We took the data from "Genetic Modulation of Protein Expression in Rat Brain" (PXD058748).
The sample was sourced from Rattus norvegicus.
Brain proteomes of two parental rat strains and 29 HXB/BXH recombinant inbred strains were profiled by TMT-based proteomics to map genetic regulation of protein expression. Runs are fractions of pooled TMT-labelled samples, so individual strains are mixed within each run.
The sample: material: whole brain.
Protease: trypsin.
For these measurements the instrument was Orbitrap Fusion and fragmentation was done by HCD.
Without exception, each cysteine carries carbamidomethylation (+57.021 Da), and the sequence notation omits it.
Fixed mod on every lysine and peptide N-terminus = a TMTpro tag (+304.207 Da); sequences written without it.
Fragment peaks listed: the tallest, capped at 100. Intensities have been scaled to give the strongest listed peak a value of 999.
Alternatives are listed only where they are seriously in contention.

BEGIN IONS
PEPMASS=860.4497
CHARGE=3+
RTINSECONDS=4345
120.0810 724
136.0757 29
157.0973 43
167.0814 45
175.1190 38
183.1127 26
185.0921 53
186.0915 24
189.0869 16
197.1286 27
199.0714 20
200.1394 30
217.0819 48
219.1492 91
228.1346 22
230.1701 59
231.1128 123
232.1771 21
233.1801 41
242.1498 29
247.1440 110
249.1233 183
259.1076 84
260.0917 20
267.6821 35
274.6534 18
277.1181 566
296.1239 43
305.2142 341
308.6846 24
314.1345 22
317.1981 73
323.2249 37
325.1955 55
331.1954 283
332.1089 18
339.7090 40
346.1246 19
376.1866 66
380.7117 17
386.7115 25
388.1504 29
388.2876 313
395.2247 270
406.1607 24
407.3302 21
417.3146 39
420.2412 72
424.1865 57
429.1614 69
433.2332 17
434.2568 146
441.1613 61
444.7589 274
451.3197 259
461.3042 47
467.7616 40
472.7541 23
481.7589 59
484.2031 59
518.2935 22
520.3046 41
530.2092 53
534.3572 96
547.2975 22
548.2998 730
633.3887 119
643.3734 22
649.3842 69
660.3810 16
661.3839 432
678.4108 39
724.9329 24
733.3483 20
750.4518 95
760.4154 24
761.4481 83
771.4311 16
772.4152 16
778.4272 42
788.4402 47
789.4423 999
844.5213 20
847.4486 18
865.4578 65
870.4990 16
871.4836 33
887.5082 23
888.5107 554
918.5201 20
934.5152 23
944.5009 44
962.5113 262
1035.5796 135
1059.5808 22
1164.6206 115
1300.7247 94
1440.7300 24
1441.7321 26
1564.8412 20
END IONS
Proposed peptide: ENIQVFEFELPSEDM(+15.99)K (confidence 80%); or ENLQVFEFQLSPEDM(+15.99)K isolated at M+1 (confidence 5%)
Precursor neutral mass: 2578.327 Da
Assignments (best match): b4 789.44; b2 548.30; F immonium 120.08; FE internal 277.12; b5 888.51; b3 661.38; cleaved tag 305.21; y6-CH4SO 962.51; y1 451.32; FE-CO internal 249.12; b1 434.26; b6 1035.58; a3 633.39; b7 1164.62; VF internal 247.14; y2-CH4SO 534.36; VF-CO internal 219.15; FE-H2O internal 259.11; a4 761.45; y3-CH4SO 649.38; PSED internal 429.16; VFE internal 376.19; y5-CH4SO 865.46; FEF internal 424.19; PS internal 185.09; SE internal 217.08; PS-H2O internal 167.08; PS-CO internal 157.10; PSE-H2O internal 296.12; y4-CH4SO 778.43; a2 520.30; b5-NH3 871.48; NI-CO internal 200.14; EFE-H2O internal 388.15; IQ internal 242.15; b9 13C 1441.73; EFE internal 406.16; b9 1440.73; PSE internal 314.13; NI internal 228.13; b3-H2O 643.37; SE-H2O internal 199.07; SED internal 332.11; b4-NH3 772.42; b4-H2O 771.43; SE-CO internal 189.09; b5-H2O 870.50